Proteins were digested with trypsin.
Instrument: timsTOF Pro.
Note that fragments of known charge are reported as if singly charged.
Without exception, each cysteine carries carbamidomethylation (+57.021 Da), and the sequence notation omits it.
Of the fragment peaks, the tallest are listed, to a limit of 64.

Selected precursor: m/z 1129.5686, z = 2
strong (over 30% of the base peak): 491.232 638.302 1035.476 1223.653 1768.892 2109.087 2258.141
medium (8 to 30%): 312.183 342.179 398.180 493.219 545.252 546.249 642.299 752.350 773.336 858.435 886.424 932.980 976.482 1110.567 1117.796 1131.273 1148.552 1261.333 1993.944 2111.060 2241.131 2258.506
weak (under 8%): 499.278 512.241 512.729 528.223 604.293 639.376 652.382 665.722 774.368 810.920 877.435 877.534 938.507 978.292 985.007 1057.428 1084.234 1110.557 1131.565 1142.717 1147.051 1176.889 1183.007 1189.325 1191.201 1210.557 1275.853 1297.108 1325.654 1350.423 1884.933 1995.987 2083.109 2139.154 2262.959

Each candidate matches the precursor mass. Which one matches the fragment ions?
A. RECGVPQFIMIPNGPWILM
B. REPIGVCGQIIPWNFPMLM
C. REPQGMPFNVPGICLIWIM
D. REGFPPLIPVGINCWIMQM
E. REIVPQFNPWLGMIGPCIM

B, peptide REPIGVCGQIIPWNFPMLM.

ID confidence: 99%
What each peak is:
| m/z | ion |
|---|---|
| 1223.65 | b11 |
| 1035.48 | y8 |
| 638.30 | y5 |
| 491.23 | y4 |
| 2109.09 | b18 |
| 773.34 | PWNFPM internal |
| 398.18 | PWN internal |
| 932.98 | b16 2+ |
| 1110.57 | b10 |
| 545.25 | PWNF internal |
| 752.35 | y6 |
| 642.30 | PWNFP internal |
| 1148.55 | y9 |
| 1995.99 | b17 |
| 652.38 | b6 |
| 810.92 | b14 2+ |